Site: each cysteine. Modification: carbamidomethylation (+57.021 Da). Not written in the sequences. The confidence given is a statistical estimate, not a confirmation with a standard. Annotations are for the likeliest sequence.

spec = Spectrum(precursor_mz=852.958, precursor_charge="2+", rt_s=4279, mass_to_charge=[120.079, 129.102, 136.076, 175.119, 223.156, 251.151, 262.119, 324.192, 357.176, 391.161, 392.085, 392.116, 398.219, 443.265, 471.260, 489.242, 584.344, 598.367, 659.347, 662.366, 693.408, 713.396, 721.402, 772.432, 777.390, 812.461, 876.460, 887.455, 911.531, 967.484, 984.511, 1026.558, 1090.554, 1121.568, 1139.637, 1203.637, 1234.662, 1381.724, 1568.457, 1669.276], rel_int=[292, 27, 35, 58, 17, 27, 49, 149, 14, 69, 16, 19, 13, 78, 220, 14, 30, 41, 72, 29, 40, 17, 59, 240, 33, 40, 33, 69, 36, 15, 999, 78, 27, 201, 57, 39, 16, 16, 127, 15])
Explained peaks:
mz,ion
175.119,y1 +R
489.242,y5
659.347,y7 +GI
772.432,y8 +L
887.455,y9 +D
984.511,y10 +P
1121.568,y11 +H
1234.662,y12 +L
1381.724,y13 +F
324.192,b3 +[Gln->pyro-Glu]-QIV
471.260,b4 +F
584.344,b5 +L
721.402,b6 +H
967.484,y10-NH3
443.265,a4
693.408,a6
223.156,int. LH-CO
251.151,int. LH
398.219,int. FLH
120.079,immonium F
Best hit: [Gln->pyro-Glu]-QIVFLHPDLGIGGAER 99%
Calculated mass: 1703.8995 Da; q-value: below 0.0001; Protein match: Alpha-1,3/1,6-mannosyltransferase ALG2 (G4VG79); Location: 4-19; Order not fixed by the main ion series: Q1-V3, G10-I11, G12-E15
Probable second peptide in the scan: FNEILDVVDGIM[Oxidation]VAR (2+, m/z 853.95): b2 262.119, b3 391.161, y6 662.366, y7 777.390, y8 876.460, y10 1090.554, y11 1203.637

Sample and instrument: The analysed material came from Schistosoma mansoni. The sample: material: esophageal fragment; time: adult, 45 days after mouse infection. The protein sample was treated with trypsin for digestion.